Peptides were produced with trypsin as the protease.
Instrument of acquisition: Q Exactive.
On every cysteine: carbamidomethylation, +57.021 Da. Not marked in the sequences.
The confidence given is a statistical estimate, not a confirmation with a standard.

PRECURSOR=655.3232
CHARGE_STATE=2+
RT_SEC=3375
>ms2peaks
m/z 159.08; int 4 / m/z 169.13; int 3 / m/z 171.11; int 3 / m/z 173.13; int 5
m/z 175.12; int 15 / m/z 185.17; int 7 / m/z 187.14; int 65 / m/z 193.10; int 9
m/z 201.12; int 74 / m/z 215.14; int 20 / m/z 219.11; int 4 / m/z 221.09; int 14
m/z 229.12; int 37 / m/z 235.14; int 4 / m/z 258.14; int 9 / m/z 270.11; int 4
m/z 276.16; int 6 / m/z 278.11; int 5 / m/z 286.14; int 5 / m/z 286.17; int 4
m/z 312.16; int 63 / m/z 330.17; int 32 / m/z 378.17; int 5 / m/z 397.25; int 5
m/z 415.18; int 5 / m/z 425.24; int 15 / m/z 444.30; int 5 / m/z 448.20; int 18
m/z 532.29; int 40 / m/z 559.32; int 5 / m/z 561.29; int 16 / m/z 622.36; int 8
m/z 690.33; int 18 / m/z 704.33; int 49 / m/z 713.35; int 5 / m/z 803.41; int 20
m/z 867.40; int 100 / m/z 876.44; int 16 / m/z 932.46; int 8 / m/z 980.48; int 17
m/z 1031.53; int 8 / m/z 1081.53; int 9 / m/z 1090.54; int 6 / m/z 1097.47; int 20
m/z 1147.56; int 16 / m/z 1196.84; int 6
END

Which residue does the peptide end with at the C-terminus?
Arginine [R].

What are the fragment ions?
mz,ion
175.12,y1+
187.14,int(IT-CO)
201.12,a2+
215.14,int(IT)
229.12,b2+
312.16,b3-H2O+
330.17,b3+
425.24,b4-H2O+
532.29,y5+
704.33,y7+
867.40,y8+
980.48,y9+
1081.53,y10+

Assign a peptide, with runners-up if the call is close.
DITIYGDGAQTR
Match probability: 0.99
Likely co-fragmented peptide: YGGTEIEIGDEK (2+, m/z 655.81): b2+ 221.09, y2+ 276.16, b3+ 278.11, y4+ 448.20, y5+ 561.29, y6+ 690.33, y7+ 803.41, y8+ 932.46